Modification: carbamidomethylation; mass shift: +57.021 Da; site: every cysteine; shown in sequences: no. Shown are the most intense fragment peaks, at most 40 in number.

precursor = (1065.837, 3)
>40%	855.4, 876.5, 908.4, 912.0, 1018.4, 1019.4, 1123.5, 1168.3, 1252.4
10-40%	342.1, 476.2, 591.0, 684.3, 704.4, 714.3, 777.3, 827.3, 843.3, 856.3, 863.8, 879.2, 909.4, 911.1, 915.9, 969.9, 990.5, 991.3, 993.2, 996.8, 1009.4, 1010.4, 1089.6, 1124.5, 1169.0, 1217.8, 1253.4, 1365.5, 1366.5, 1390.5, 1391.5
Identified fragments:
y4	476.2
y6	704.4
a7	827.3
b7	855.4
b7 isotope	856.3
y8	908.4
y8 isotope	909.4
b16^2	915.9
y18^2	990.5
y9-H2O	991.3
y9	1009.4
y9 isotope	1010.4
b8	1018.4
b8 isotope	1019.4
y20^2	1089.6
y10	1123.5
y10 isotope	1124.5
y11 or y22^2	1252.4
y12	1365.5
y12 isotope	1366.5
b12	1390.5
b12 isotope	1391.5
Candidate peptides:
1. RMYLAGYYPTSSPEDVIENTGFDIDVSR: highly likely, 90%
Modified residues: none
Chemical formula: C141H211N35O48S
Backbone bonds with an ion: 10 of 27
Protein match: Glutaconate CoA-transferase subunit B (gctB, D6GTN2)
Position in protein: 206-233
Species: Filifactor alocis
Observed mass: 3194.489 Da

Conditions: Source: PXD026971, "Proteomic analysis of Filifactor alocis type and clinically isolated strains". Organism of origin: Filifactor alocis. The sample: material: cells; medium: fastidious anaerobe agar; time: 3 days; extract: tryptic digest (PreOmics iST). The digesting enzyme was trypsin. The instrument in this experiment was Orbitrap Fusion; ions were fragmented by HCD. Low-resolution MS/MS; allow 0.5 m/z on fragment masses.